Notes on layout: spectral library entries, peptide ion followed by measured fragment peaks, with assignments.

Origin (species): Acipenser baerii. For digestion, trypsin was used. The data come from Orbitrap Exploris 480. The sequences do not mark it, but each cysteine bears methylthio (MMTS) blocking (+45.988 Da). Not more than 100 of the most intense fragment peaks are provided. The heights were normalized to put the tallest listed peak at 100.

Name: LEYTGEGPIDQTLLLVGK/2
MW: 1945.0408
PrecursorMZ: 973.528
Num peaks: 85
110.071 2
127.133 3
129.096 11
136.075 61 imm(Y)
155.082 3 internal GP
159.081 7
175.119 3
181.097 13
183.150 4
203.103 4
204.134 57 y2
213.133 3
215.139 30 a2
237.124 12 internal YT-CO
243.133 67 b2
247.108 4 internal YT-H2O
265.118 23 internal YT
272.163 2
275.103 8
288.119 8 internal TGE
292.131 43
293.212 11
303.201 35 y3
324.116 21
326.177 3
345.141 5 internal DQT
351.205 2
373.155 8
376.150 6 internal EYT-H2O
383.192 7 internal GPID
394.161 2 internal EYT
401.205 5
406.200 13 b3
416.287 28 y4
423.185 5
433.175 6
440.214 3
454.231 6 internal PIDQ
458.222 4 internal IDQT
489.231 4 b4-H2O
507.246 7 b4
511.250 5
519.249 4
529.356 24
537.272 4
551.237 3
555.275 5 internal PIDQT
571.306 7
638.236 12
642.454 12 y6
661.221 7
668.358 8 internal PIDQTL
675.302 6 b6-H2O
684.396 6
693.314 4 b6
723.334 3
725.387 4
743.505 12 y7
751.325 21
774.308 6
781.454 9
820.447 6
838.472 8
864.408 15
871.565 13 y8
887.398 5
894.546 9
951.559 10
986.589 27 y9
1001.469 12
1050.618 9
1196.730 53 y11
1201.527 7
1236.701 7 y12-NH3
1253.745 65 y12
1253.752 8
1286.607 7 b12-H2O
1382.790 13 y13
1399.680 5 b13-H2O
1427.573 16
1439.815 37 y14
1524.621 100
1540.860 20 y15
1655.672 22
1703.916 4 y16
Reliability: 99%

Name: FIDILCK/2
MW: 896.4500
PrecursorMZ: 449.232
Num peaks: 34
120.080 100 imm(F)
126.055 7
130.083 4
149.045 2
162.928 1
170.499 1
175.119 5
183.143 11
201.123 10 internal ID-CO
211.144 23
227.042 1
229.118 18 internal ID
233.165 48 a2
239.139 13
257.161 3
261.160 4 b2
274.187 9
278.099 4 y2-H2O
293.218 10
296.109 30 y2
324.230 3
342.200 17 internal IDI
345.014 3
363.024 4
376.185 5 b3
409.193 18 y3
474.267 12
522.281 9 y4
545.303 24
637.304 38 y5
658.389 12
686.414 13
750.388 12 y6
799.505 5
Reliability: 99%

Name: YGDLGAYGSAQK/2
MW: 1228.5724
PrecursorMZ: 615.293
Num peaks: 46
101.070 18 imm(Q)
122.081 14
129.100 85
136.075 100 imm(Y)
147.113 24 y1
158.092 26
169.106 11
171.094 9
175.119 25
183.149 7
186.087 40
193.097 12 a2
197.128 9
199.165 52
201.121 22
207.113 11
213.159 9
215.138 7
219.135 24
221.092 19 b2
227.133 31
229.119 12
239.154 32
240.118 11
255.145 44
257.129 41
272.172 13
275.172 10 y2
278.154 10
336.120 75 b3
504.250 39
653.327 34 y6
724.362 24 y7
776.374 16
781.385 87 y8
847.361 18
873.447 28
894.469 21 y9
917.420 20
972.517 16
1001.479 47
1002.470 47
1004.445 64
1009.497 16 y10
1043.562 11
1066.527 23 y11
Reliability: 99%